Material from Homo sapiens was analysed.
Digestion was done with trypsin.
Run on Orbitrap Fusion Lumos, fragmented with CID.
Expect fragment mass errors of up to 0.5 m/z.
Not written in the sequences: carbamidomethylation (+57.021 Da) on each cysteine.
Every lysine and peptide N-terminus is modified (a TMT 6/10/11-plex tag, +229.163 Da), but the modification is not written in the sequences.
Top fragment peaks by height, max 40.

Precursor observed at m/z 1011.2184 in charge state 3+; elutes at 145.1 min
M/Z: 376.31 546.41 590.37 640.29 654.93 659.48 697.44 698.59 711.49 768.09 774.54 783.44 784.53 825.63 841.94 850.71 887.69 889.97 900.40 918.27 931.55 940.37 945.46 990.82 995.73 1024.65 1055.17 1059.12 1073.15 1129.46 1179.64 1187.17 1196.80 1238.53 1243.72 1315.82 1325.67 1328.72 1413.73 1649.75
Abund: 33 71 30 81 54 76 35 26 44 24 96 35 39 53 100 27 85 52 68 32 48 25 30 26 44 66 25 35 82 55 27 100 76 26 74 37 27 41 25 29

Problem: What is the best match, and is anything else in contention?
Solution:
* GDTHPLTLDEILDETQHLDIGLK 99%

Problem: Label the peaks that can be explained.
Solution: 376.31: y1, 546.41: y3, 590.37: b9 2+, 640.29: b4, 654.93: b10 2+, 659.48: y4, 711.49: b11 2+, 768.09: b12 2+, 774.54: y5, 825.63: b13 2+, 887.69: y6, 889.97: b14 2+, 931.55: b15-H2O 2+, 940.37: b15 2+, 995.73: b16-H2O 2+, 1024.65: y7, 1073.15: b17 2+, 1129.46: b18 2+, 1179.64: b9, 1187.17: b19 2+, 1196.80: y19 2+, 1243.72: b20 2+, 1315.82: y21 2+, 1328.72: b22 2+, 1649.75: b13

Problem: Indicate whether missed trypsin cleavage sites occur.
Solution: No.